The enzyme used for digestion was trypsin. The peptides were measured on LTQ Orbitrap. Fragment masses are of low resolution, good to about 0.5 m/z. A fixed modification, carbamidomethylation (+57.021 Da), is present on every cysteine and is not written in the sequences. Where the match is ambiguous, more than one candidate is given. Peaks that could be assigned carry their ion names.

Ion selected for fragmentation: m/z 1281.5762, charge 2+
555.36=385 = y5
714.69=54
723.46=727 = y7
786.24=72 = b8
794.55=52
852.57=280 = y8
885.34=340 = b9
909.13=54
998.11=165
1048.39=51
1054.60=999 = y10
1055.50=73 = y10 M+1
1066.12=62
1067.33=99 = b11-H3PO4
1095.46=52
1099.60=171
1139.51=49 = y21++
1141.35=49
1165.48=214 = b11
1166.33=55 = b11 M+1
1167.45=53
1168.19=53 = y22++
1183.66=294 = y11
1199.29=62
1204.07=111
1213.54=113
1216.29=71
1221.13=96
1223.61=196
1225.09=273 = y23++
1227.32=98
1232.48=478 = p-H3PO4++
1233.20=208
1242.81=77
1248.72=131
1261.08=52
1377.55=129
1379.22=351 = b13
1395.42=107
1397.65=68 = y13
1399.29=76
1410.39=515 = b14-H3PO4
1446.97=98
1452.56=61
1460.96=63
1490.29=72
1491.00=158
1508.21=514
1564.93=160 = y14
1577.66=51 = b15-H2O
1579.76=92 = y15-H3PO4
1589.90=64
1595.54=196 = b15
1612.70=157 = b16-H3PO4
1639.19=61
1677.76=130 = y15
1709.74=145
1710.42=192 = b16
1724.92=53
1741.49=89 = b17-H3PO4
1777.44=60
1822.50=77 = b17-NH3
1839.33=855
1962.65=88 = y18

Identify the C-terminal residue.
Residue: lysine (K).

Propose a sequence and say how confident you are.
(+42.01)-ANGADEDAVLS(+79.97)DVESDEPAPVVLK
Probability: 0.99
Lower-ranked matches: none in contention

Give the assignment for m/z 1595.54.
Peak at m/z 1595.54, assigned b15: the first 15 residues (ANGADEDAVLSDVES), charge 1+.